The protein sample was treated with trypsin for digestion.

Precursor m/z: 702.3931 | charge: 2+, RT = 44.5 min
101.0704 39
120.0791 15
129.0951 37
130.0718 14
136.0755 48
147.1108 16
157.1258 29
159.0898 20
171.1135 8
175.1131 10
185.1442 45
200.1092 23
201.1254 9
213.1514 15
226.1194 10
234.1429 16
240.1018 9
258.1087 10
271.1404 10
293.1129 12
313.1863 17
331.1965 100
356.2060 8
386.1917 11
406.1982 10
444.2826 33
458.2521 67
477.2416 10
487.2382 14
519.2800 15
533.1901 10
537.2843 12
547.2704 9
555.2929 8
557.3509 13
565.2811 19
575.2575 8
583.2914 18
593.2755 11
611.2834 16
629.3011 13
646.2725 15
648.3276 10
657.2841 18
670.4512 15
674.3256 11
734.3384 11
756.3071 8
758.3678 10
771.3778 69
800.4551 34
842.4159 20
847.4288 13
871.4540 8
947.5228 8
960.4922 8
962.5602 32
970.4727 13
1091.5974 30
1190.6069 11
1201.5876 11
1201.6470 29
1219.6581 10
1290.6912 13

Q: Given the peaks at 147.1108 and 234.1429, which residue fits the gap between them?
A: The distance between the peaks is 87.0321, which fits the residue mass of serine (S), 87.0320.

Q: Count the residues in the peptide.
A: 12 residues in total.

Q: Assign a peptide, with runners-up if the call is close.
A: IAQEYELLLPSK
Posterior probability: 0.99

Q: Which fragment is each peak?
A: y(3) 331.1965, imm(Y) 136.0755, imm(Q) 101.0704, y(4) 444.2826, y(8) 962.5602, y(9) 1091.5974, y(10)-H2O 1201.6470, b(3) 313.1863, y(1) 147.1108, y(2) 234.1429, YELL internal 519.2800, y(6) 670.4512, y(11) 1290.6912, b(7) 847.4288, b(6) 734.3384, YEL internal 406.1982, y(10) 1219.6581, b(8) 960.4922

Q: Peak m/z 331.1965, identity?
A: The peak at m/z 331.1965 is y(3): the last 3 residues (PSK), charge 1+.